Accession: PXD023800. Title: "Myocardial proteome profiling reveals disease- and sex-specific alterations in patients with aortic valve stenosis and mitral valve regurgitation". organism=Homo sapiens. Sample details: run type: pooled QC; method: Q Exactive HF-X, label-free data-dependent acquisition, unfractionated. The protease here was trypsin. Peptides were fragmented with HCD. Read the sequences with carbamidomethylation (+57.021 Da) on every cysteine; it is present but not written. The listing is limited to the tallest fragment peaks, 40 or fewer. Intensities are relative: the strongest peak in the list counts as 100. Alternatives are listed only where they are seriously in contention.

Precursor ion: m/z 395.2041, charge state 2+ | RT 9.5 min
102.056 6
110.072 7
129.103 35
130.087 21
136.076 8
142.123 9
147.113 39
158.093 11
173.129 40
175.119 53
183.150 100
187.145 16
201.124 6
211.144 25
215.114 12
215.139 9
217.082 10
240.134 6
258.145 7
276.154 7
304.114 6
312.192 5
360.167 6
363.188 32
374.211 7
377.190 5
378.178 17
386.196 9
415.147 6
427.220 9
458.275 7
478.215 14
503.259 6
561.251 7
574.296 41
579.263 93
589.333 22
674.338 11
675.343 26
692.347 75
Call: PLTDSEK
Assignment confidence: 0.99
Mods: none; Elemental formula: C33H56N8O14; Share of listed intensity explained: 64%; Cleavages seen: 6 of 6; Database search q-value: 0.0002; Measured neutral mass: 788.394 Da
Marked peaks:
a2: 183.150
y5: 579.263
y6: 692.347
y1: 147.113
y1-H2O: 129.103
y3: 363.188
b2: 211.144
y1-NH3: 130.087
int LT-CO: 187.145
y4: 478.215
y6-H2O: 674.338
int TD: 217.082
int LT: 215.139
precursor-H2O++: 386.196
b4: 427.220
y2-H2O: 258.145
y5-H2O: 561.251
y2: 276.154
imm(E): 102.056
int TDS: 304.114
b3: 312.192